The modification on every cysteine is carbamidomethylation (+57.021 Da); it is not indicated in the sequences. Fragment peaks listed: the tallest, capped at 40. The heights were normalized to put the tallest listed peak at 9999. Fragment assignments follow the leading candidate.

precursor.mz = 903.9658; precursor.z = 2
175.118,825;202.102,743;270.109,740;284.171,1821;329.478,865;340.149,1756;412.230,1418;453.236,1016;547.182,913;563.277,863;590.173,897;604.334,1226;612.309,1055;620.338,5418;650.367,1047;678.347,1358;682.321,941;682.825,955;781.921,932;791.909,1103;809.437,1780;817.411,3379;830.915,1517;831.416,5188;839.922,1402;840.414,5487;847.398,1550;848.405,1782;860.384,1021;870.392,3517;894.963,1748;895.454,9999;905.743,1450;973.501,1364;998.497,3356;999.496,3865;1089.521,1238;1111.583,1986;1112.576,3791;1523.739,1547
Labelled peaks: y2 at 284.171, y3 at 412.230, y5 at 612.309, y7 at 870.392, y8 at 998.497, y9 at 1111.583, y10++ at 620.338, b3 at 340.149, b4 at 453.236, b7 at 809.437, b13 at 1523.739, b14++ at 830.915, y14-NH3++ at 839.922, b6-H2O at 678.347, p-H2O++ at 894.963, p-NH3++ at 895.454, y8 iso1 at 999.496
First choice: [Gln->pyro-Glu]-QEVIDKLKEEAEQHK
Match confidence: 0.99
Formula: C78H127N21O28
Monoisotopic mass: 1805.9159 Da
From protein: NF-kappa-B essential modulator (IKBKG, Q9Y6K9)
Residues: 278-292
Precursor neutral mass: 1805.917 Da
Order not shown by the fragments: Q1-V3, A11-E12

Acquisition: The sample was prepared from Homo sapiens. Conditions of this sample: strain: HEK293T; material: virus-like particles; genotype: GAG-NEMO (IKBKG) bait. Proteolysis: trypsin. Fragmentation = HCD.